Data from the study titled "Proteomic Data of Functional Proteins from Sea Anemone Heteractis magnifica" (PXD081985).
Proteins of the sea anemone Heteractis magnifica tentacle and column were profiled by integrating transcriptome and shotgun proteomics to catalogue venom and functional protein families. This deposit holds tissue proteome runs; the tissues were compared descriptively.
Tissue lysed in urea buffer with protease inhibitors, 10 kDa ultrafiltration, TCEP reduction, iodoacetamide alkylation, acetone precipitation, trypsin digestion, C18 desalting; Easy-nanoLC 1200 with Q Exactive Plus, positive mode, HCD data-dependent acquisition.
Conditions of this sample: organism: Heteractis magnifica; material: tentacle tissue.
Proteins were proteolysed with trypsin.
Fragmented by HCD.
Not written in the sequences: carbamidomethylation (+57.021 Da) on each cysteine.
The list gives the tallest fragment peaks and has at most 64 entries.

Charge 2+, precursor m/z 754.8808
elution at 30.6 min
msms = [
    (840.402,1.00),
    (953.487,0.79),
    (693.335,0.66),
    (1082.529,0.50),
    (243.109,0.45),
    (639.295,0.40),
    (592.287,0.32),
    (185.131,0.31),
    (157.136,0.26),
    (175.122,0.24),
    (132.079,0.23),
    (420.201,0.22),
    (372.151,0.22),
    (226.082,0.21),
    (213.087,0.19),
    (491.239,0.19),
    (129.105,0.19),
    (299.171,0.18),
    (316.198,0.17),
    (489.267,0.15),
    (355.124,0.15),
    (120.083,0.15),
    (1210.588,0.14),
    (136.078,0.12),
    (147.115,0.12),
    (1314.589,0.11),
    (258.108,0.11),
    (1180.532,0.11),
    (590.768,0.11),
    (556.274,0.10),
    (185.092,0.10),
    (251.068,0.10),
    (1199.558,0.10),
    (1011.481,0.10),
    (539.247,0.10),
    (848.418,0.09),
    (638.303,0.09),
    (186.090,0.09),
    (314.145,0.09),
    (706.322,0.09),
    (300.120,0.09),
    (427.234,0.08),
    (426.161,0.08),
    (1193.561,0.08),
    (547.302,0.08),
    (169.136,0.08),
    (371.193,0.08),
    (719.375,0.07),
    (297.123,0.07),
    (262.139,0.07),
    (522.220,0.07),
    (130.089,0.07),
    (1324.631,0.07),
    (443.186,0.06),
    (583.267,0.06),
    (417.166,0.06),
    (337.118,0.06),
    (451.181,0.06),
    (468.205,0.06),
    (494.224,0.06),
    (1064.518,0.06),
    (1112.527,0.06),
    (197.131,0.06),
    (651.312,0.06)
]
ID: LANQELFTTAGGMR
Confidence: 99%
Runners-up: none close
Modified residues: none | Monoisotopic mass: 1507.7453 Da | Error: +1.1 ppm | Matched intensity: 60% | Cleavages seen: 10 of 13 | Precursor neutral mass: 1507.747 Da
Fragment annotation: imm F = 120.083, a2 = 157.136, y1 = 175.122, b2 = 185.131, NQ internal = 243.109, QE internal = 258.108, b3 = 299.171, ANQ internal = 314.145, QEL internal = 371.193, NQE internal = 372.151, y4 = 420.201, b4 = 427.234, ANQE internal = 443.186, y5 = 491.239, b5-NH3 = 539.247, b5 = 556.274, y6 = 592.287, y7 = 693.335, y8 = 840.402, y9 = 953.487, y10-H2O = 1064.518, y10 = 1082.529, y11-NH3 = 1193.561, y11 = 1210.588, y12 = 1324.631